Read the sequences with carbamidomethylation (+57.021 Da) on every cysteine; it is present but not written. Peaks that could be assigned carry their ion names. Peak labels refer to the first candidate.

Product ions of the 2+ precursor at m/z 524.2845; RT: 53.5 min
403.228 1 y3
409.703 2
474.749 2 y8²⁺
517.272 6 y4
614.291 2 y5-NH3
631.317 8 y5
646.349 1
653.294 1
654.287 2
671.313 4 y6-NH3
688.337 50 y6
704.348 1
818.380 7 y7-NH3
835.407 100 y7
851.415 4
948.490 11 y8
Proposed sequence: VLFGNNLDR - very high, 99%
Modified residues: none
Formula: C46H74N14O14
Calculated monoisotopic mass: 1046.5509 Da
Error: +3.4 ppm
Matched intensity: 95%
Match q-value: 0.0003

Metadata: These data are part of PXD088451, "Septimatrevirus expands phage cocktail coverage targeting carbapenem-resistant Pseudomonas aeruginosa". Proteins extracted in SDT buffer at 95°C, FASP digestion with trypsin, peptides extracted with formic acid/acetonitrile into PEG-preloaded vials; nanoLC (RSLC, 2-column, 108 min) DDA on timsTOF HT. The enzyme used for digestion was trypsin. Data acquired on timsTOF HT.